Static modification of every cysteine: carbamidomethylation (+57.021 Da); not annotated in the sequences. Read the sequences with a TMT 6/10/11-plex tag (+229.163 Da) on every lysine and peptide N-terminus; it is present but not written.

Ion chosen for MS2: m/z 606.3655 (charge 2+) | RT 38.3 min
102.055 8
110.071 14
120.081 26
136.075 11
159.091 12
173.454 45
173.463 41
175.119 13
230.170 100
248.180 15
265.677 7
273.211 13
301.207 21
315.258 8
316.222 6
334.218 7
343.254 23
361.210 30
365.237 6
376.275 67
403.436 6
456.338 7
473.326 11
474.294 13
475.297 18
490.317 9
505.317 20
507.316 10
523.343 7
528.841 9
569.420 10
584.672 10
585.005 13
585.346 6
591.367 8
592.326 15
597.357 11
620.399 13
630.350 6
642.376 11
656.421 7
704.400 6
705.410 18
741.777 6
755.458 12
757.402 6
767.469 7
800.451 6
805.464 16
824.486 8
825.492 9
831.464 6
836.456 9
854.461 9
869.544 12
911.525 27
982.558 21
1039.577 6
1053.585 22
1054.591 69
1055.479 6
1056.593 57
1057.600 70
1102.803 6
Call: ASGFLMK
Reliability: very strong, 99%
Also possible: n/a
Chemical formula: C50[13C]8H96N10[15N]2O13S
Monoisotopic mass: 1210.7150 Da
Error: +1.2 ppm
Bonds covered: 6 of 6
Residues whose order the peaks leave open: none
Fragment ions: 120.08 F immonium | 230.17 whole tag | 273.21 a1 | 301.21 b1 | 376.28 y1 | 507.32 y2 | 592.33 b4 | 597.36 prec-H2O²⁺ | 620.40 y3 | 705.41 b5 | 767.47 y4 | 824.49 y5 | 836.46 b6 | 911.53 y6

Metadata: Sample from Homo sapiens. Sample details: material: sperm from semen; clinical group: normal. The sample was digested using trypsin. Acquisition: HCD on Orbitrap Fusion.